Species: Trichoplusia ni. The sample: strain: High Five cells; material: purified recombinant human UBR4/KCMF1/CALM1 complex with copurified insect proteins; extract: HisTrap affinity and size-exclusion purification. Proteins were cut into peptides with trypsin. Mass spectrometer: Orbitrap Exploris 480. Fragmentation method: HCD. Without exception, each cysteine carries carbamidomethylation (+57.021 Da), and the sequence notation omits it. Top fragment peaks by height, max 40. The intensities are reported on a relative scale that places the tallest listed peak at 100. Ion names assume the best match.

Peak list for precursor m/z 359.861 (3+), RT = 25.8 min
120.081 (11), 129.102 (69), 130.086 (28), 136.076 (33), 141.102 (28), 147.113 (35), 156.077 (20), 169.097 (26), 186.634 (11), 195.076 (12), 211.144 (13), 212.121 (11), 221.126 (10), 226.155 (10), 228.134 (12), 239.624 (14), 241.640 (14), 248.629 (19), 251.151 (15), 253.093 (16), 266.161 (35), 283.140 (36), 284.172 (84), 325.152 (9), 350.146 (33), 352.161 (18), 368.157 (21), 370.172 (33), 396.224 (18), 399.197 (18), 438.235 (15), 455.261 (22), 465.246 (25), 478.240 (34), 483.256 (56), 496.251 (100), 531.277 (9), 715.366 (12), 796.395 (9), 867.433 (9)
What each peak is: y1 147.113; y2 284.172; y3 399.197; y4 496.251; y4++ 248.629; y7 796.395; y8 867.433; b2 211.144; b4 396.224; b5 483.256; y1-H2O 129.102; y1-NH3 130.086; y2-H2O 266.161; y4-H2O 478.240; y4-H2O++ 239.624; b5-H2O 465.246; a5 455.261; PA-CO internal 141.102; PA internal 169.097; DH internal 253.093; PAN internal 283.140; PDH internal 350.146; PANS internal 370.172
Ranking:
- LPANSVPDHK: confident
Modified residues: none; Formula: C47H76N14O15; Intensity explained: 76%; Bonds covered: 8 of 9; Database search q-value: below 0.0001; Protein match: WD repeat-containing protein 7 isoform X3 (LOC113504196, A0A7E5WNA2); Position in protein: 282-291; Species: Trichoplusia ni; Order not shown by the fragments: L1-P2